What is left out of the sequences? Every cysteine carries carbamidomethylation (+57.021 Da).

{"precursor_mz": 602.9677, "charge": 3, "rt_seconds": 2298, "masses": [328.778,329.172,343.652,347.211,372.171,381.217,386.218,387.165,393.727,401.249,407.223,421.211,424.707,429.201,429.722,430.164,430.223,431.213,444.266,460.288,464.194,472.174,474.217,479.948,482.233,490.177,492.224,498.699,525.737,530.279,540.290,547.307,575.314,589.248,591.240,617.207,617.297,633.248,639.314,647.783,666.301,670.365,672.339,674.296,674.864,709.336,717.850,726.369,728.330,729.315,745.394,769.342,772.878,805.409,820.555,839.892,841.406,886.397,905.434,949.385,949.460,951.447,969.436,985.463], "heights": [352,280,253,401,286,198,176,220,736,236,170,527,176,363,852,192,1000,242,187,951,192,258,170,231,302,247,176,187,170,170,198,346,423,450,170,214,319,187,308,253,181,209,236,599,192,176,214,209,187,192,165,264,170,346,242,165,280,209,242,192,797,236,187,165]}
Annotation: 421.211: b7-NH3^2, 429.722: b7^2, 460.288: y4, 474.217: int MERG, 530.279: b4, 575.314: y5, 639.314: y12^2, 674.296: b12^2, 726.369: b6-NH3, 769.342: y14^2, 805.409: y7, 841.406: b7-NH3, 949.460: y9, 985.463: b9-NH3
ID: LRMERGN[+0.9840]GSTEDLTAR [favoured]

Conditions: Protease for the digest: trypsin.